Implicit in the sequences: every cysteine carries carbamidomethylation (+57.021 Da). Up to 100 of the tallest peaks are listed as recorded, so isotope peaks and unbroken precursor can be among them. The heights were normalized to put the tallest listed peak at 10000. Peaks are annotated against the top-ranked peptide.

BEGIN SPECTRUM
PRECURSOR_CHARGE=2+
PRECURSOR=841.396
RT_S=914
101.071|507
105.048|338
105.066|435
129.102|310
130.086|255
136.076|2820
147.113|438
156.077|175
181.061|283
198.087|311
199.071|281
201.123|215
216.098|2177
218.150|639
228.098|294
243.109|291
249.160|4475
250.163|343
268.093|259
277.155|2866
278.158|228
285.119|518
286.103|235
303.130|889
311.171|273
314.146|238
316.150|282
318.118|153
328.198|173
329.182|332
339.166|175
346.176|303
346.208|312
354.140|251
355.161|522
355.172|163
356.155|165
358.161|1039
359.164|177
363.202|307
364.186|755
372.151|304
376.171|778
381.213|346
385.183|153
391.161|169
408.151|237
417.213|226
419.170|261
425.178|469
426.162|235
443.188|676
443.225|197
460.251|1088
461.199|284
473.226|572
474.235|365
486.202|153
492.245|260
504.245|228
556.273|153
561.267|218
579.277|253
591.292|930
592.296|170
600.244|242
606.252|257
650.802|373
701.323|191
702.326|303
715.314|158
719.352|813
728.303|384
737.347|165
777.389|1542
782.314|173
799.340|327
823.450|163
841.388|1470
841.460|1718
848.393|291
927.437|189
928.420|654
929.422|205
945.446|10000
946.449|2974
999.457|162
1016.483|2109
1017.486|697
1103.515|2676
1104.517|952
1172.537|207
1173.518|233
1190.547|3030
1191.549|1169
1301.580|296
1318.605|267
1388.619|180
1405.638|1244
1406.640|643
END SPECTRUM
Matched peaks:
147.113 → y(1) +K
218.150 → y(2) +A
346.208 → y(3) +Q
460.251 → y(4) +N
591.292 → y(5) +M
719.352 → y(6) +Q
848.393 → y(7) +E
945.446 → y(8) +P
473.226 → y(8)^2
1016.483 → y(9) +A
1103.515 → y(10) +S
1190.547 → y(11) +S
1318.605 → y(12) +Q
1405.638 → y(13) +S
277.155 → b(2) +YL
364.186 → b(3) +S
492.245 → b(4) +Q
579.277 → b(5) +S
737.347 → b(7) +SA
129.102 → y(1)-H2O
130.086 → y(1)-NH3
201.123 → y(2)-NH3
328.198 → y(3)-H2O
329.182 → y(3)-NH3
443.225 → y(4)-NH3
702.326 → y(6)-NH3
927.437 → y(8)-H2O
928.420 → y(8)-NH3
999.457 → y(9)-NH3
1172.537 → y(11)-H2O
1173.518 → y(11)-NH3
1301.580 → y(12)-NH3
650.802 → y(12)-H2O^2
1388.619 → y(13)-NH3
346.176 → b(3)-H2O
561.267 → b(5)-H2O
249.160 → a(2)
198.087 → int SQ-H2O
216.098 → int SQ
243.109 → int NQ
285.119 → int SQS-H2O
303.130 → int SQS
314.146 → int NQA
355.161 → int PEQ
486.202 → int PEQM
600.244 → int PEQMN
728.303 → int PEQMNQ
101.071 → immonium Q
136.076 → immonium Y
250.163 → a(2) M+1
278.158 → b(2) M+1
592.296 → y(5) M+1
929.422 → y(8)-NH3 M+1
946.449 → y(8) M+1
1017.486 → y(9) M+1
1104.517 → y(10) M+1
1191.549 → y(11) M+1
1406.640 → y(13) M+1
Peptide call: YLSQSSAPEQMNQAK, probability 99%
Molecular formula: C70H112N20O26S | Backbone bonds with an ion: 13 of 14 | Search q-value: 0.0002 | Taxon: Legionella pneumophila | Neutral mass: 1680.777 Da | Termini: one end was not made by the enzyme | Order not fixed by the main ion series: Y1-L2

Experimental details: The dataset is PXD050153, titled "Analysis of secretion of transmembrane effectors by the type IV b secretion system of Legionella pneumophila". The biological source of the sample is Legionella pneumophila. Enzyme: trypsin. These are HCD spectra acquired on Q Exactive.